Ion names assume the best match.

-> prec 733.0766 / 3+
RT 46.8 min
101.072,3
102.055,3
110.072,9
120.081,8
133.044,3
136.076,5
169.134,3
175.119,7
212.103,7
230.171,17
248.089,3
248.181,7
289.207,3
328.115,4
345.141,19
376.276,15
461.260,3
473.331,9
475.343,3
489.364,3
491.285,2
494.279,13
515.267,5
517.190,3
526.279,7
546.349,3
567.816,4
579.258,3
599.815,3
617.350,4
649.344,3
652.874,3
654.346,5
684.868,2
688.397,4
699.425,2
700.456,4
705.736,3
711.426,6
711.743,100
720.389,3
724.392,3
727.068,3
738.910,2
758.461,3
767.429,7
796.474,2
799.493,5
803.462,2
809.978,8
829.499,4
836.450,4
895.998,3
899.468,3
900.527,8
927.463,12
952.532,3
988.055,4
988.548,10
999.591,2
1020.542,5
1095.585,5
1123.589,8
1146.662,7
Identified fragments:
175.119	y1
758.461	y7
829.499	y8
900.527	y9
999.591	y10
1146.662	y11
809.978	y13++
579.258	b3
526.279	b5++
599.815	b6++
649.344	b7++
684.868	b8++
720.389	b9++
515.267	b3-CH4SO
289.207	a1
711.743	prec-CH4SO+++
727.068	prec-H2O+++
101.072	immonium Q
120.081	immonium F
230.171	whole tag
Hits: {"[TMT6plex]-SM[Oxidation]DK[TMT6plex]DFVAATIQAIGR": "probable"}
Bond coverage: 7 of 15 | Observed mass: 2196.208 Da | Residues the ladder does not order: S1-D3, K4-D5, T10-G15

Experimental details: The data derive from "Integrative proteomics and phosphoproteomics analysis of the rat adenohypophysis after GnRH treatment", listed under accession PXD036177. Species sampled: Rattus norvegicus. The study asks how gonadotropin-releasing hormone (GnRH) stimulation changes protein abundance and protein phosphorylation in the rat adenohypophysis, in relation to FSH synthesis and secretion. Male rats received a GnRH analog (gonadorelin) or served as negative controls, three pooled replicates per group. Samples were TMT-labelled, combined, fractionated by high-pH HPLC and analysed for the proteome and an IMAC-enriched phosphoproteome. Recorded for this sample: material: adenohypophysis; multiplexed conditions: negative control and GnRH (gonadorelin) treated. Protease used: trypsin. Tandem mass spectra were obtained on Q Exactive HF by means of HCD fragmentation.